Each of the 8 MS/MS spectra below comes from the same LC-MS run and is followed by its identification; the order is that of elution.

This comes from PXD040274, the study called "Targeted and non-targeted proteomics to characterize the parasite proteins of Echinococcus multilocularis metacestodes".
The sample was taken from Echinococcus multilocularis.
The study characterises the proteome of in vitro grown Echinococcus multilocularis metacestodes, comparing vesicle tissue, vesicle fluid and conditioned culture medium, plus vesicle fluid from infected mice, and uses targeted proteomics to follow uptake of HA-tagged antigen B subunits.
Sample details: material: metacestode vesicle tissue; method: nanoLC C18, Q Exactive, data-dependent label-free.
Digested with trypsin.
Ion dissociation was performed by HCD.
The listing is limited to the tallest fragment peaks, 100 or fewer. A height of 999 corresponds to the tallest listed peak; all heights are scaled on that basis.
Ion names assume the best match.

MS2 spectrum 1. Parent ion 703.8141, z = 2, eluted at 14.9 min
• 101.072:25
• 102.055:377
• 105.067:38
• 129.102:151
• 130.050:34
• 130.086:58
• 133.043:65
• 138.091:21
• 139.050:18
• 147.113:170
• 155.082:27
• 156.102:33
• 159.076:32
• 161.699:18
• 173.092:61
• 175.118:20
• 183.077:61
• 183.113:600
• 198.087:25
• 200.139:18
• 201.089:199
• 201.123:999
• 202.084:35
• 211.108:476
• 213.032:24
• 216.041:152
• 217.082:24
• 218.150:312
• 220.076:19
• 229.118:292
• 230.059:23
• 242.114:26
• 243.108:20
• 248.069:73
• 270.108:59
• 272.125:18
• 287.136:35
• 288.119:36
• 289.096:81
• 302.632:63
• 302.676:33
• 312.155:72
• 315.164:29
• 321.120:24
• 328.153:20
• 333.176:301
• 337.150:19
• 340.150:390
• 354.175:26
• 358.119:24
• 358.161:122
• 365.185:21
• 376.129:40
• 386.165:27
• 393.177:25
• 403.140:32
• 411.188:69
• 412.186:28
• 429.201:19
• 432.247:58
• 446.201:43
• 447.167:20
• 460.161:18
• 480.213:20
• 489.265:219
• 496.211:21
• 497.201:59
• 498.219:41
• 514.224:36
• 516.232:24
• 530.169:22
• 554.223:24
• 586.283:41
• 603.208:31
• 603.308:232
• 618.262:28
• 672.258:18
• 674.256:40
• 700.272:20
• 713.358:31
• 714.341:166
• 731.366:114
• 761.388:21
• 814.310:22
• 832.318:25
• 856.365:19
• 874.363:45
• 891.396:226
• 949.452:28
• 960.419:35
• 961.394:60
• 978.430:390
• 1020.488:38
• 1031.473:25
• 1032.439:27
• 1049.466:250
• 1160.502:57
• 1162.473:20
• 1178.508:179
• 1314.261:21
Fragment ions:
147.113: y(1) +K
218.150: y(2) +A
333.176: y(3) +D
432.247: y(4) +V
489.265: y(5) +G
603.308: y(6) +N
731.366: y(7) +Q
891.396: y(8) +C[Carbamidomethyl]
446.201: y(8)++
978.430: y(9) +S
1049.466: y(10) +A
1178.508: y(11) +E
229.118: b(2) +EV
358.161: b(3) +E
429.201: b(4) +A
516.232: b(5) +S
129.102: y(1)-H2O
130.086: y(1)-NH3
200.139: y(2)-H2O
315.164: y(3)-H2O
586.283: y(6)-NH3
713.358: y(7)-H2O
714.341: y(7)-NH3
874.363: y(8)-NH3
960.419: y(9)-H2O
961.394: y(9)-NH3
1032.439: y(10)-NH3
1160.502: y(11)-H2O
211.108: b(2)-H2O
340.150: b(3)-H2O
411.188: b(4)-H2O
498.219: b(5)-H2O
102.055: a(1)
201.123: a(2)
159.076: int AS
220.076: int SC[Carbamidomethyl]-CO
230.059: int SC[Carbamidomethyl]-H2O
243.108: int QN
248.069: int SC[Carbamidomethyl]
270.108: int EAS-H2O
272.125: int GVD
288.119: int EAS
289.096: int C[Carbamidomethyl]Q
358.119: int SC[Carbamidomethyl]Q-H2O
376.129: int SC[Carbamidomethyl]Q
386.165: int NGVD
403.140: int C[Carbamidomethyl]QN
447.167: int ASC[Carbamidomethyl]Q
460.161: int C[Carbamidomethyl]QNG
101.072: Imm-Q
133.043: Imm-C(cam)
Match: EVEASC[Carbamidomethyl]QNGVDAK (99%)
Intensity explained: 74% | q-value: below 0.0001 | Measured neutral mass: 1405.614 Da

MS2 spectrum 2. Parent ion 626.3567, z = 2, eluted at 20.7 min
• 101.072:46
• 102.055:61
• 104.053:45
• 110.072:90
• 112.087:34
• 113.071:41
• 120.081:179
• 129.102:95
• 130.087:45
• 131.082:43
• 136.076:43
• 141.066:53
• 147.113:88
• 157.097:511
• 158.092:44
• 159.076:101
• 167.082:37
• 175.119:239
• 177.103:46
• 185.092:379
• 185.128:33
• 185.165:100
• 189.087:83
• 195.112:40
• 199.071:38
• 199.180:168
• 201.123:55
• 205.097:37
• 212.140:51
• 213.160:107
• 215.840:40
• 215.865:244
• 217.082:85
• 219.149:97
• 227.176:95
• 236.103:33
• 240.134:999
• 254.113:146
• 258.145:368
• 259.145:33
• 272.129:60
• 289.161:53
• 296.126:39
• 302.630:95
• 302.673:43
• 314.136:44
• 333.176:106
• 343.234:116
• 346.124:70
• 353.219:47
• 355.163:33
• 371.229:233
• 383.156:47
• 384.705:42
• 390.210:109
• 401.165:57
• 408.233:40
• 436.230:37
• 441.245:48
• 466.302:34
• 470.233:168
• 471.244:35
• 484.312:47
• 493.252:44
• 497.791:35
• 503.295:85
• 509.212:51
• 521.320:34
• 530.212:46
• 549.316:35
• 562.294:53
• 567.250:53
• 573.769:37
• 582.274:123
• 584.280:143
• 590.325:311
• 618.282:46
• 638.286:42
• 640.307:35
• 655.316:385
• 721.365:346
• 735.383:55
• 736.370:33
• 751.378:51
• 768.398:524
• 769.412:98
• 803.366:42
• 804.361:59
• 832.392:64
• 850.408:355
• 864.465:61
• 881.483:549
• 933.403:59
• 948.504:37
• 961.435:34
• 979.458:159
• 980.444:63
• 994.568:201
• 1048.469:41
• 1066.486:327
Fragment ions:
147.113: y(1) +K
333.176: y(3) +GE
470.233: y(4) +H
584.280: y(5) +N
655.316: y(6) +A
768.398: y(7) +I
384.705: y(7)++
881.483: y(8) +I
441.245: y(8)++
994.568: y(9) +I
497.791: y(9)++
159.076: b(2) +GT
258.145: b(3) +V
371.229: b(4) +I
484.312: b(5) +I
129.102: y(1)-H2O
130.087: y(1)-NH3
567.250: y(5)-NH3
638.286: y(6)-NH3
751.378: y(7)-NH3
864.465: y(8)-NH3
141.066: b(2)-H2O
240.134: b(3)-H2O
353.219: b(4)-H2O
466.302: b(5)-H2O
131.082: a(2)
343.234: a(4)
185.128: int IA
185.165: int VI-CO
199.180: int II-CO
201.123: int TV
213.160: int VI
227.176: int II
436.230: int IANH
102.055: Imm-E
110.072: Imm-H
Match: GTVIIIANHGEK (99%)
Intensity explained: 48% | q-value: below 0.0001 | Measured neutral mass: 1250.699 Da

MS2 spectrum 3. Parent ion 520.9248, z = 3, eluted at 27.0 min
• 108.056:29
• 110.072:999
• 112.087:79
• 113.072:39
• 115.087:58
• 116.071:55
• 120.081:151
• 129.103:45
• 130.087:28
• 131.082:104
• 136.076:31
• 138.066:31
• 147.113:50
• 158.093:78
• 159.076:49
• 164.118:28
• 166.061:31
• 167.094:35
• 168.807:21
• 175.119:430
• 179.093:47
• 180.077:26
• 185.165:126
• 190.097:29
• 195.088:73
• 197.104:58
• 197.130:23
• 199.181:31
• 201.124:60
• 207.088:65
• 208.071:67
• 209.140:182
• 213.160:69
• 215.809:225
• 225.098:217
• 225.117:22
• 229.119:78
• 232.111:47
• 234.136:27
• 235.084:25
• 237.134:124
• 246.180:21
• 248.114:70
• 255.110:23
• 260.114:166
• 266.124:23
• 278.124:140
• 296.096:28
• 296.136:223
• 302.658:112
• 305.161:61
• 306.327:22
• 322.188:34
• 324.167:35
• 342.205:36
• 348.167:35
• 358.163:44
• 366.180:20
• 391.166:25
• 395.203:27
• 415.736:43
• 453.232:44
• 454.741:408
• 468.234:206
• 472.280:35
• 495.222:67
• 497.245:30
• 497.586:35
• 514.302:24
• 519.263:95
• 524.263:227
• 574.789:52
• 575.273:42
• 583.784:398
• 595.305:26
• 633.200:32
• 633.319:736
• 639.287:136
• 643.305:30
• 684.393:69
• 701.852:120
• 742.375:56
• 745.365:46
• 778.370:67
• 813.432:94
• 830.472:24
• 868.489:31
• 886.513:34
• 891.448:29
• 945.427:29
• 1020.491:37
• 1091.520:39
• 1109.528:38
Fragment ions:
175.119: y(1) +R
322.188: y(2) +F
453.232: y(3) +M
524.263: y(4) +A
639.287: y(5) +D
454.741: y(7)++ +LR
583.784: y(9)++ +EE
633.319: y(10)++ +V
701.852: y(11)++ +H
468.234: y(11)+++
745.365: y(12)++ +S
497.245: y(12)+++
159.076: b(2) +AS
296.136: b(3) +H
395.203: b(4) +V
158.093: y(1)-NH3
305.161: y(2)-NH3
778.370: y(6)-NH3
891.448: y(7)-NH3
575.273: y(9)-NH3++
278.124: b(3)-H2O
1091.520: b(10)-NH3
131.082: a(2)
197.104: int SH-CO
201.124: int VE-CO
207.088: int SH-H2O
209.140: int HV-CO
225.098: int SH
229.119: int VE
237.134: int HV
324.167: int SHV
348.167: int HVE-H2O
358.163: int VEE
366.180: int HVE
495.222: int HVEE
110.072: Imm-H
112.087: Imm-R-NH3
120.081: Imm-F
Match: ASHVEELRDAMFR (99%)
Intensity explained: 69% | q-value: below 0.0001 | Measured neutral mass: 1559.753 Da

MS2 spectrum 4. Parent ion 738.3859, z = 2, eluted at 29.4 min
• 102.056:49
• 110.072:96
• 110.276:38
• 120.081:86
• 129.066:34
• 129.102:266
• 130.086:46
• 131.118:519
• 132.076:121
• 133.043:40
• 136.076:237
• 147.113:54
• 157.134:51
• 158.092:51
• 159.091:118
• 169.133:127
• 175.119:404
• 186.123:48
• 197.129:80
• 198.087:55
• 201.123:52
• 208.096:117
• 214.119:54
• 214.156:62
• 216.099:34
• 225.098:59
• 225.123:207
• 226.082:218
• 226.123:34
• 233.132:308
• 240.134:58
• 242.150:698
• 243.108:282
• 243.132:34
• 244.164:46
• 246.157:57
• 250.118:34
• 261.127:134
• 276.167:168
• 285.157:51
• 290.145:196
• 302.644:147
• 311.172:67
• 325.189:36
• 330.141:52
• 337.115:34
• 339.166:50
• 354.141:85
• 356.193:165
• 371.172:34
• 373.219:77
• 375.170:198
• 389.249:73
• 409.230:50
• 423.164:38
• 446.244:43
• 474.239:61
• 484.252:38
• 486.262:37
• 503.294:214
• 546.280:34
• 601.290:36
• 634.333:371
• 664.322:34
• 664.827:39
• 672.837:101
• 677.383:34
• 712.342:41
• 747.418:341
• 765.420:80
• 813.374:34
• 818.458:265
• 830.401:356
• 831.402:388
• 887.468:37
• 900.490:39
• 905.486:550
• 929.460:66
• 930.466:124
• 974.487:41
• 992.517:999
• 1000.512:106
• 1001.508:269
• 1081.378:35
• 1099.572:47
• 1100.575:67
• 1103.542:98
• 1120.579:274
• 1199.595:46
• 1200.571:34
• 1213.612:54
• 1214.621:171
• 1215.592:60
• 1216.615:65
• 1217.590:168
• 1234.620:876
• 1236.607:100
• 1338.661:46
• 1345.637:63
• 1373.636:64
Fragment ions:
175.119: y(1) +R
276.167: y(2) +T
389.249: y(3) +L
503.294: y(4) +N
634.333: y(5) +M
747.418: y(6) +L
818.458: y(7) +A
905.486: y(8) +S
992.517: y(9) +S
1120.579: y(10) +Q
1234.620: y(11) +N
242.150: b(2) +LQ
356.193: b(3) +N
484.252: b(4) +Q
158.092: y(1)-NH3
486.262: y(4)-NH3
887.468: y(8)-H2O
1103.542: y(10)-NH3
1216.615: y(11)-H2O
1217.590: y(11)-NH3
672.837: y(12)-H2O++
225.123: b(2)-NH3
339.166: b(3)-NH3
214.156: a(2)
198.087: int QS-H2O
216.099: int QS
243.108: int QN
330.141: int NQS
Match: LQNQSSALMNLTR (99%)
Intensity explained: 50% | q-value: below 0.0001 | Measured neutral mass: 1474.757 Da

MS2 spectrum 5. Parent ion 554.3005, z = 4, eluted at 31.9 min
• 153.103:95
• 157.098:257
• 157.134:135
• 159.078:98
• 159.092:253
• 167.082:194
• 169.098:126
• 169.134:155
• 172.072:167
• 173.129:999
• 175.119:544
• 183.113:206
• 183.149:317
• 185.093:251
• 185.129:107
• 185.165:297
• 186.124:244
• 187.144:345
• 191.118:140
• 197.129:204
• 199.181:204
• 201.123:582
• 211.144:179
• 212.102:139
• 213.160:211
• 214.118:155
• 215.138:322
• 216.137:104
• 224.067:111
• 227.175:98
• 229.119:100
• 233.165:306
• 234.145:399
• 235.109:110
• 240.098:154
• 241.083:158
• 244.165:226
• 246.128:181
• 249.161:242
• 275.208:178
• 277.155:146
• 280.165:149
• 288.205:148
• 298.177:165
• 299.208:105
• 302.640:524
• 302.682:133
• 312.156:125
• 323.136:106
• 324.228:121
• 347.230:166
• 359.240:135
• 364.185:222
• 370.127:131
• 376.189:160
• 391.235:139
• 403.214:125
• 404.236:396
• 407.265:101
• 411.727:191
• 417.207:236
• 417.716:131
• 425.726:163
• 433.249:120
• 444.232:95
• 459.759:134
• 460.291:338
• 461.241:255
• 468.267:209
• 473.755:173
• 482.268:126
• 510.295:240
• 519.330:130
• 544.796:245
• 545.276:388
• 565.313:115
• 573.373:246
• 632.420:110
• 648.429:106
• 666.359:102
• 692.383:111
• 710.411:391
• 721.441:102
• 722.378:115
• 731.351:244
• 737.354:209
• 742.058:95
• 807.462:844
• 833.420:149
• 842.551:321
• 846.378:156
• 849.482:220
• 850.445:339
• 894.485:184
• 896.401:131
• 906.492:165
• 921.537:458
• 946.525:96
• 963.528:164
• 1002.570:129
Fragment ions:
234.145: y(2) +SK
347.230: y(3) +I
510.295: y(4) +Y
710.411: y(6) +SL
807.462: y(7) +P
404.236: y(7)++
737.354: b(6)
850.445: b(7) +L
425.726: b(7)++
963.528: b(8) +L
482.268: b(8)++
216.137: y(2)-H2O
833.420: b(7)-NH3
473.755: b(8)-NH3++
280.165: int PSL-H2O
298.177: int PSL
364.185: int SLY
461.241: int PSLY
Match: HKLEDNLLVNGSSPSLYISK (99%)
Intensity explained: 22% | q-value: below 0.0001 | Measured neutral mass: 2213.173 Da

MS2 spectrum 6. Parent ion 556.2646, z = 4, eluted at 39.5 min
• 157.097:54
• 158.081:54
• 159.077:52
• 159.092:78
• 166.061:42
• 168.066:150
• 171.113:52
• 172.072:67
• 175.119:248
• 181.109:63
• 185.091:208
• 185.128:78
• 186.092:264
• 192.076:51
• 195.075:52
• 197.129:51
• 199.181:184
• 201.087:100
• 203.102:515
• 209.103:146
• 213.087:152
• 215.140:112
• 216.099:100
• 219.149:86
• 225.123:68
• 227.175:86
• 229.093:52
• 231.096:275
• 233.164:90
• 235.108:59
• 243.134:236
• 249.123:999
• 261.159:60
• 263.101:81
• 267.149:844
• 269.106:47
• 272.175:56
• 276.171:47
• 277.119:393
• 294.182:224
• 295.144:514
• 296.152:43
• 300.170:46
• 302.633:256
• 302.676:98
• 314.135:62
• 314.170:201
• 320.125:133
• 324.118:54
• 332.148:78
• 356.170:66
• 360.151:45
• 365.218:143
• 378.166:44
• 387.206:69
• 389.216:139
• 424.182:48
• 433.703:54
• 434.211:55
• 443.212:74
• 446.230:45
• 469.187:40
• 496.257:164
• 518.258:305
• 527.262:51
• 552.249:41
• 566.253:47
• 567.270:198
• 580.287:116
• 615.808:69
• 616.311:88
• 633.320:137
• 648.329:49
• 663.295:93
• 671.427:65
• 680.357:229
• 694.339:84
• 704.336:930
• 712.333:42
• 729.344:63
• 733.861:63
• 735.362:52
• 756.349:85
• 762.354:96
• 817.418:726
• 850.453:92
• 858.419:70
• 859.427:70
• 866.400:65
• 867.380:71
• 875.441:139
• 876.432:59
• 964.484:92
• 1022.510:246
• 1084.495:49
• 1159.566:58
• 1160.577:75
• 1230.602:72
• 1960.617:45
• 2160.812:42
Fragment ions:
294.182: y(2) +FK
365.218: y(3) +A
496.257: y(4) +M
633.320: y(5) +H
762.354: y(6) +E
875.441: y(7) +L
1022.510: y(8) +F
1159.566: y(9) +H
580.287: y(9)++
1230.602: y(10) +A
615.808: y(10)++
858.419: y(15)++
277.119: b(2) +FE
378.166: b(3) +T
276.171: y(2)-H2O
360.151: b(3)-H2O
249.123: a(2)
356.170: int AHF
469.187: int EHMA
527.262: int HFLE
616.311: y(10)++ isotope
1160.577: y(9) isotope
Match: FETETNNGVAHFLEHMAFK (99%)
Intensity explained: 24% | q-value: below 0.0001 | Measured neutral mass: 2221.029 Da
Another precursor seems to contribute: FDGILGMGFR (2+, m/z 556.78): y(1) 175.119, b(2) 263.101, b(3) 320.125, y(5) 567.270, y(6) 680.357, y(8) 850.453

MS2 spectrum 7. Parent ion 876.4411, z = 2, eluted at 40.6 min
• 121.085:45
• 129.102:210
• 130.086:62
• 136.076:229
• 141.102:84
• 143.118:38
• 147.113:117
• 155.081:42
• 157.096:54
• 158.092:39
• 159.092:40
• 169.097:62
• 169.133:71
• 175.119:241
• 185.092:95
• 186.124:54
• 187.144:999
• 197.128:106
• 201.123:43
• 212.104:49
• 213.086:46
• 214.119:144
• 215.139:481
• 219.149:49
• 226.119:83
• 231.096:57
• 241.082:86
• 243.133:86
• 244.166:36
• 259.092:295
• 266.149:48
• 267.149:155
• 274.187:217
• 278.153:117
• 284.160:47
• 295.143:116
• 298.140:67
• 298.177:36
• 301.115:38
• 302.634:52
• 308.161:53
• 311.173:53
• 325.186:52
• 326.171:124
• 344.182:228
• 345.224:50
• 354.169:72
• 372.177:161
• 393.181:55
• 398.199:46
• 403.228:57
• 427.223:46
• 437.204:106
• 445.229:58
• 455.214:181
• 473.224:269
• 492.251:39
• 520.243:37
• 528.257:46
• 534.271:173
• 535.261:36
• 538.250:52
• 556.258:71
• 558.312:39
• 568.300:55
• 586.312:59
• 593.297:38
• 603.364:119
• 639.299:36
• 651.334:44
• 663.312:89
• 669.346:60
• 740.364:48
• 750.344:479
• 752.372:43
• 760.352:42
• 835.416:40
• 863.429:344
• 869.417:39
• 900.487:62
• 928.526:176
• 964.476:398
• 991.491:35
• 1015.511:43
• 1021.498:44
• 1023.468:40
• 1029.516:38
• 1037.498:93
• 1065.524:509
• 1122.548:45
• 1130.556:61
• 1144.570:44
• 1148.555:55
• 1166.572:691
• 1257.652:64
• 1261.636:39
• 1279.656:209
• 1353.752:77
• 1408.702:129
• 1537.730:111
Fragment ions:
175.119: y(1) +R
274.187: y(2) +V
403.228: y(3) +E
534.271: y(4) +M
663.312: y(5) +E
750.344: y(6) +S
863.429: y(7) +I
964.476: y(8) +T
1065.524: y(9) +T
1166.572: y(10) +T
1279.656: y(11) +L
1408.702: y(12) +E
1537.730: y(13) +E
215.139: b(2) +TI
344.182: b(3) +E
473.224: b(4) +E
586.312: b(5) +L
158.092: y(1)-NH3
1148.555: y(10)-H2O
1261.636: y(11)-H2O
197.128: b(2)-H2O
326.171: b(3)-H2O
455.214: b(4)-H2O
568.300: b(5)-H2O
669.346: b(6)-H2O
187.144: a(2)
445.229: a(4)
558.312: a(5)
201.123: int IS
231.096: int EE-CO
241.082: int EE-H2O
243.133: int IE
259.092: int EE
354.169: int IEE-H2O
372.177: int IEE
Match: TIEELTTTISEMEVR (99%)
Intensity explained: 63% | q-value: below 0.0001 | Measured neutral mass: 1750.868 Da

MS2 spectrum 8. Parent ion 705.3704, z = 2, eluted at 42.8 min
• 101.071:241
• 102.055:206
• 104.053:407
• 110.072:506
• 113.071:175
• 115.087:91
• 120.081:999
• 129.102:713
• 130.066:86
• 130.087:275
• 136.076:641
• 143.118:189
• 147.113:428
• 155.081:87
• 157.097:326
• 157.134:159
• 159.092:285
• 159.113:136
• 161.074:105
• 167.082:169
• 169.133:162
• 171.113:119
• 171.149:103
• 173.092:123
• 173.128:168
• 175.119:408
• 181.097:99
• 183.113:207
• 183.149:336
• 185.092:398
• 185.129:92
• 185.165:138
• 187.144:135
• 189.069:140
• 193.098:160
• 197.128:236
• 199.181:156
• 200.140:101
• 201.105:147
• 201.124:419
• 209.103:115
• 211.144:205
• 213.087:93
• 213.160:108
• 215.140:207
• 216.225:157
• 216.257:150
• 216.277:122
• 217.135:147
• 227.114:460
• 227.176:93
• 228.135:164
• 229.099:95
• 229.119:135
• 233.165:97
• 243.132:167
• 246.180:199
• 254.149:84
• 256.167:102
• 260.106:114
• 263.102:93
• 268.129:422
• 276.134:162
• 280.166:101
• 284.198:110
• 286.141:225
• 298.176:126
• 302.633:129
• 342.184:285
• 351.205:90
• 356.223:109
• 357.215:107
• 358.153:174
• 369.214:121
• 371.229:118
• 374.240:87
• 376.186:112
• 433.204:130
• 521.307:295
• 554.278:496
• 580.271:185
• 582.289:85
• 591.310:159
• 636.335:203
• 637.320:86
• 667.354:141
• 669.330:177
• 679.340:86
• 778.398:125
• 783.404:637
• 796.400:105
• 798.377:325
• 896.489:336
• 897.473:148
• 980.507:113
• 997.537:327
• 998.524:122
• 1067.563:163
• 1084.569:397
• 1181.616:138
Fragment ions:
147.113: y(1) +K
246.180: y(2) +V
374.240: y(3) +Q
521.307: y(4) +F
636.335: y(5) +D
783.404: y(6) +F
896.489: y(7) +L
997.537: y(8) +T
1084.569: y(9) +S
1181.616: y(10) +P
591.310: y(10)++
229.119: b(2) +ID
129.102: y(1)-H2O
130.087: y(1)-NH3
357.215: y(3)-NH3
980.507: y(8)-NH3
201.124: a(2)
298.176: a(3)
268.129: int PST-H2O
286.141: int PST
376.186: int LFD
101.071: Imm-Q
120.081: Imm-F
Match: IDPSTLFDFQVK (99%)
Intensity explained: 34% | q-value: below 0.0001 | Measured neutral mass: 1408.726 Da